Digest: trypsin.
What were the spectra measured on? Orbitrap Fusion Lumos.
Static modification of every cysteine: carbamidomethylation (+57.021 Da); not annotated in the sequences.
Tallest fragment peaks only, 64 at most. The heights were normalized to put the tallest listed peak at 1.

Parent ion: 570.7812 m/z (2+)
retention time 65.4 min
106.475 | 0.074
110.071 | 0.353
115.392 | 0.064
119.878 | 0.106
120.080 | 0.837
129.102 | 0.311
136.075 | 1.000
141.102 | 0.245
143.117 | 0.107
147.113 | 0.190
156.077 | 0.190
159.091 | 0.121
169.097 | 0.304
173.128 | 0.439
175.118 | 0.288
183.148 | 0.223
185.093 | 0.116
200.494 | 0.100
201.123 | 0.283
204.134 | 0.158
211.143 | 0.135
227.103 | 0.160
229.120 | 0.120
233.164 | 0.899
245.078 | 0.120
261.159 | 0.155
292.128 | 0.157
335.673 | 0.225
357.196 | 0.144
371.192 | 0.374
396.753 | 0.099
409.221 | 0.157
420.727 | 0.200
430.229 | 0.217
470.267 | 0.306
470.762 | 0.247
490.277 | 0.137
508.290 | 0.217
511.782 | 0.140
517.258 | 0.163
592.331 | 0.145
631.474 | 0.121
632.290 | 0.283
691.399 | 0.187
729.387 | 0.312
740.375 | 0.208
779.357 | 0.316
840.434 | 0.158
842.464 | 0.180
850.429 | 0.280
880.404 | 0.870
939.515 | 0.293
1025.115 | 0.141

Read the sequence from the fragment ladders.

Precursor m/z 570.7812 at 2+ works out to 1139.548 Da neutral mass.

The y series goes from the C-terminus, and its starting value is water plus a proton (19.018):
y1 147.113: +128.095 = K
y2 204.134: +57.021 = G
y4 430.229: +226.095 = a gap, perhaps E + P
y5 517.258: +87.029 = S
y6 632.290: +115.032 = D
y7 779.357: +147.067 = F
y8 880.404: +101.047 = T
Remainder from the last y ion to MH+: 260.15 = a gap, perhaps F + L/I

Together the steps give [260.15]TFDS[226.095]GK, with each open stretch written as its mass.

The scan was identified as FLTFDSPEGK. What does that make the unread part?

260.15: FL, 260.152 by calculation
226.095: PE, 226.095 by calculation
The peptide's calculated mass is 1139.550 Da.

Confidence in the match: 0.99
Peak identities: 120.080 -> immonium F | 129.102 -> y1-H2O | 147.113 -> y1 | 204.134 -> y2 | 233.164 -> a2 | 261.159 -> b2 | 430.229 -> y4 | 517.258 -> y5 | 632.290 -> y6 | 779.357 -> y7 | 880.404 -> y8